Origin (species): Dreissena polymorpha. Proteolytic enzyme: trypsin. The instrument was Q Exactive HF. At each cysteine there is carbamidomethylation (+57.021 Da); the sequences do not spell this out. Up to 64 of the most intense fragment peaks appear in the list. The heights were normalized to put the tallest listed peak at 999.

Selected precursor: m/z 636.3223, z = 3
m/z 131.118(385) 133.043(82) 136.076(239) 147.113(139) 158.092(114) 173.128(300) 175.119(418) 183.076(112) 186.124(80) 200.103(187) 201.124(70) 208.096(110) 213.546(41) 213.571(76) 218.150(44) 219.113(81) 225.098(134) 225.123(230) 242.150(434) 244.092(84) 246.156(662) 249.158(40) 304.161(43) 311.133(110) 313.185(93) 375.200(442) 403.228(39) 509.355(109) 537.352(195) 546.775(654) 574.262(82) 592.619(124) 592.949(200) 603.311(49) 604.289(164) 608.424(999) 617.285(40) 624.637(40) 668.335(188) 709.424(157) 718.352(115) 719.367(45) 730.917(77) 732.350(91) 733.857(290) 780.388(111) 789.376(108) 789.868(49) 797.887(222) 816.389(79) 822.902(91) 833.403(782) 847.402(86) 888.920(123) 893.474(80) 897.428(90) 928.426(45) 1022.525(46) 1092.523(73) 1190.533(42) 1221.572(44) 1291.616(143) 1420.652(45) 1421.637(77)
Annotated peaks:
- 833.403: y14^2
- 246.156: y2
- 546.775: y9^2
- 375.200: y3
- 242.150: b2
- 175.119: y1
- 733.857: y12^2
- 225.123: b2-17
- 797.887: y13^2
- 668.335: y11^2
- 200.103: internal QA
- 604.289: y10^2
- 888.920: y15-17^2
- 158.092: y1-17
- 789.376: y13-17^2
- 313.185: b3
- 732.350: y6
- 897.428: y15^2
- 603.311: y5
- 1190.533: y10-17
Peptide matches:
1. LQAQMKDFGRELDEAR: 99%
PTMs: none
Precursor error: +4.4 ppm
Bond coverage: 12 of 15
Protein: Myosin motor domain-containing protein (DPMN_026642, A0A9D4RDQ0)
Location: 1543-1558
Order not shown by the fragments: F8-R10, L12-D13